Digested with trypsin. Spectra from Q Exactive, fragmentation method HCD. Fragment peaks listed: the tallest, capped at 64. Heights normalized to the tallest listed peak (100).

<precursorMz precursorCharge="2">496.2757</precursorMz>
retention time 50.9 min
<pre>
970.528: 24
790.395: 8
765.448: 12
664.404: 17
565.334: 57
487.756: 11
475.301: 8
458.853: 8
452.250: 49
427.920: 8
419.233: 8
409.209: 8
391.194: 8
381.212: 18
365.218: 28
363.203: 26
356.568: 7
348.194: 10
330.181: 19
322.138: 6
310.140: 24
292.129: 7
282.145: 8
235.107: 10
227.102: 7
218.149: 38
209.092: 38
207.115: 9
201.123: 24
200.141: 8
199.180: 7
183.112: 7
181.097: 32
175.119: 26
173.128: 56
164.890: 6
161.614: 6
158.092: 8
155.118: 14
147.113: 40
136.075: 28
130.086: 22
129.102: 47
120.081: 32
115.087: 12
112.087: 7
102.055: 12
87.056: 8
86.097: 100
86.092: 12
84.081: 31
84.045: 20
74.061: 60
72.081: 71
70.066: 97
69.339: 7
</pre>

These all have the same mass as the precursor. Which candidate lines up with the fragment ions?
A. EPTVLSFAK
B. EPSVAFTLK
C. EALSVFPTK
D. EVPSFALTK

The peptide is EPTVLSFAK (A). The b and y ions that match come to 8 for A, 3 for B, 1 for C and 1 for D.

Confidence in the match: 99%
Peak annotations: {"147.113": "y1+", "218.149": "y2+", "365.218": "y3+", "452.250": "y4+", "565.334": "y5+", "664.404": "y6+", "765.448": "y7+", "227.102": "b2+", "129.102": "y1-H2O+", "130.086": "y1-NH3+", "200.141": "y2-H2O+", "201.123": "y2-NH3+", "348.194": "y3-NH3+", "209.092": "b2-H2O+", "310.140": "b3-H2O+", "409.209": "b4-H2O+", "102.055": "a1+", "207.115": "internal SF-CO", "235.107": "internal SF", "70.066": "P immonium", "72.081": "V immonium", "74.061": "T immonium", "84.045": "E-H2O immonium", "84.081": "K-NH3 immonium", "86.097": "L/I immonium", "120.081": "F immonium"}